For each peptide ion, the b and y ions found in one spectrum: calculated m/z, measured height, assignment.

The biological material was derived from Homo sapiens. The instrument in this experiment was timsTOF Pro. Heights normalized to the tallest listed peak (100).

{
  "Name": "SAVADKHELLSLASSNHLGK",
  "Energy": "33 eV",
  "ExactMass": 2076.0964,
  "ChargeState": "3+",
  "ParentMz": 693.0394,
  "peak_mz": [258.145,317.218,407.214,419.706,444.209,454.277,463.756,476.248,507.272,532.790,563.814,568.320,576.306,620.356,632.848,655.352,668.367,684.878,711.883,742.384,753.407,813.421,838.405,926.505,951.489,960.021,995.539,1013.537,1064.573,1126.621,1151.605,1623.834],
  "y": [16,38,42,33,13,29,14,100,38,85,13,23,73,12,20,41,38,26,18,54,52,39,16,30,22,20,18,38,6,38,11,5],
  "ann": ["b3","y3","y8^2+","b8^2+","b5","y4","y9^2+","b9^2+","y10^2+","b10^2+","y11^2+","y5","b11^2+","y12^2+","b12^2+","y6","b13^2+","y13^2+","b14^2+","y7","y14^2+","y8","b8","y9","b9","y18^2+","y19^2+","y10","b10","y11","b11","b16"]
}

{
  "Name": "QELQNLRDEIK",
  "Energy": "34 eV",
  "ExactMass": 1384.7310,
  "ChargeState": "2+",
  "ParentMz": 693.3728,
  "peak_mz": [260.197,371.193,389.239,504.266,613.294,660.367,887.495,997.506,1015.553,1126.549,1128.637,1239.633],
  "y": [73,100,35,30,15,7,16,23,19,20,34,7],
  "ann": ["y2","b3","y3","y4","b5","y5","y7","b8","y8","b9","y9","b10"]
}

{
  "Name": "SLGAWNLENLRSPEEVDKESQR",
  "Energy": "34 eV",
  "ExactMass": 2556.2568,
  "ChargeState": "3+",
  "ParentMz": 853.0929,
  "peak_mz": [258.145,324.177,329.182,762.374,843.924,964.987,1115.048,1192.080,1216.580],
  "y": [100,59,55,24,43,70,49,53,27],
  "ann": ["b3","y5^2+","b4","y6","y14^2+","y16^2+","y18^2+","b21^2+","y10"]
}

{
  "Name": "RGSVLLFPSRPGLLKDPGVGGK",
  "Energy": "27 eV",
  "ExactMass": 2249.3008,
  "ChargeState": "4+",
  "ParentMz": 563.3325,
  "peak_mz": [360.224,492.298,513.314,514.298,626.398,747.451,869.012,1113.653],
  "y": [69,51,59,77,98,100,51,15],
  "ann": ["y4","y10^2+","b5","y6","b6","b14^2+","b16^2+","b10"]
}

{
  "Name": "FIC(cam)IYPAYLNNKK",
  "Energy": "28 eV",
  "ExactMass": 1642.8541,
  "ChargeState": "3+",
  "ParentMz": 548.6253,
  "peak_mz": [261.160,389.251,421.190,474.269,503.294,534.274,555.801,612.343,616.378,692.358,697.338,779.441,850.478,947.531,1110.594,1223.678,1383.709],
  "y": [35,60,57,100,36,23,58,43,44,25,21,59,23,23,21,48,39],
  "ann": ["b2","y3","b3","y8^2+","y4","b4","y9^2+","y10^2+","y5","y11^2+","b5","y6","y7","y8","y9","y10","y11"]
}

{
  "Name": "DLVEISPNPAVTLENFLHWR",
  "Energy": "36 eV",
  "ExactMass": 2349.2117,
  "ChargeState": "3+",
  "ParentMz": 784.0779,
  "peak_mz": [229.118,328.187,457.229,498.257,570.313,611.341,741.896,754.398,847.444,872.453,890.960,947.502,1012.023,1036.531,1061.558,1114.579,1215.627,1314.695,1482.785],
  "y": [53,44,75,88,65,74,19,32,54,44,56,100,41,60,90,94,31,68,15],
  "ann": ["b2","b3","b4","y3","b5","y4","y12^2+","b7","y14^2+","y6","y15^2+","y16^2+","y17^2+","b10","y18^2+","y8","y9","y10","y12"]
}